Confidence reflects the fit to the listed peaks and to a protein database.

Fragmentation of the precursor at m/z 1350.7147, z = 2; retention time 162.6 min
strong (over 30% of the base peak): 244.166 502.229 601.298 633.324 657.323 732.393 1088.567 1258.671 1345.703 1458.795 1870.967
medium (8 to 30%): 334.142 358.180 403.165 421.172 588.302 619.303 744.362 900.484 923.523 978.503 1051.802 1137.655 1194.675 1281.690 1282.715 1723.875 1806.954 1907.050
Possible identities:
* LSFADVVVFTYLSGITSPIM[+15.9949]EGIPK (0.90)
Formula: C126H198N26O37S
Monoisotopic mass: 2699.4132 Da
Precursor mass error: +0.6 ppm
Explained intensity: 56%
Backbone bonds with an ion: 8 of 24
Stretches of unproven order: L1-V6, V8-Y11, G14-I15, T16-S17, P18-I23, P24-K25
Assignments:
244.166	y2 +PK
900.484	y8
1088.567	y10 +TS
1258.671	y12 +GI
1345.703	y13 +S
1458.795	y14 +L
633.324	b6
732.393	b7 +V
923.523	y9-CH4SO
1137.655	y11-CH4SO
1194.675	y12-CH4SO
334.142	internal FAD
358.180	internal PIM[+15.9949]
421.172	internal SFAD

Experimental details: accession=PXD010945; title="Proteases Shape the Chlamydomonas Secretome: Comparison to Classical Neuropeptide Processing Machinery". The sample comes from Chlamydomonas reinhardtii. Protein digestion was performed with trypsin. Measurements were performed with Orbitrap Fusion as the instrument.